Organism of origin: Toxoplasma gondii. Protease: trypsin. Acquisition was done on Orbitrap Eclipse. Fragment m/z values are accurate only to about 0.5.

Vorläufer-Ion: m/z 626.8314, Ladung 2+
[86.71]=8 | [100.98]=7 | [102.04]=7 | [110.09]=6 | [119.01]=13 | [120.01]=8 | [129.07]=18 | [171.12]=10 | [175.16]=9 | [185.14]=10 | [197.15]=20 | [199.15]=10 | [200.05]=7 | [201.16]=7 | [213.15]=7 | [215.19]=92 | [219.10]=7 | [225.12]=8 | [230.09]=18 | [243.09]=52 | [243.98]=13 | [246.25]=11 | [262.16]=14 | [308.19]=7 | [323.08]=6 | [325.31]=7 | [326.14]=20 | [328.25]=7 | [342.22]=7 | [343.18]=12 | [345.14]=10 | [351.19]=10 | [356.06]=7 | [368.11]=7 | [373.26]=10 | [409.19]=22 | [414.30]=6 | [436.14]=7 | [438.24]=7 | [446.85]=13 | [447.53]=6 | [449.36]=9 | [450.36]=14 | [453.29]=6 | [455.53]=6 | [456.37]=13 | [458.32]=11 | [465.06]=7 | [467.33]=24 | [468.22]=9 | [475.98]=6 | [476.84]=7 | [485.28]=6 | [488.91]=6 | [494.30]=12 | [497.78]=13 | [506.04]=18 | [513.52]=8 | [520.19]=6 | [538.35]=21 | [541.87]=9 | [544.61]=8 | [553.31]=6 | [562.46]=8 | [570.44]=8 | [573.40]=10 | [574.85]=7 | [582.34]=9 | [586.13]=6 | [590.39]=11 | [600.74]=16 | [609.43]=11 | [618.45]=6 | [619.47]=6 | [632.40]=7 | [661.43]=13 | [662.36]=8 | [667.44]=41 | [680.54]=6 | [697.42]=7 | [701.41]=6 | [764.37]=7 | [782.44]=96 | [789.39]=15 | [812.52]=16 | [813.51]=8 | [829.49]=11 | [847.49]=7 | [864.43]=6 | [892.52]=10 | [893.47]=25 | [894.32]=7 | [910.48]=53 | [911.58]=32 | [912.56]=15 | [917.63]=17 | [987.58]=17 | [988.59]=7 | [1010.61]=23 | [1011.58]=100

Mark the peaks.
y_5 582.34, y_6 +D 697.42, y_7 +D 812.52, y_8 +V 911.58, y_8^2 456.37, y_9 +V 1010.61, y_9^2 506.04, y_10^2 +E 570.44, b_2 +LE 243.09, b_3 +V 342.22, y_4-H2O 450.36, b_2-H2O 225.12, b_5-H2O 538.35, a_2 215.19, immonium H 110.09, y_7 13C 813.51, y_8 13C 912.56

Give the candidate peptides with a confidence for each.
LEVVDDNHALK
Probability: 0.99

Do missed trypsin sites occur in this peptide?
No missed sites.

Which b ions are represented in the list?
b2 and b3.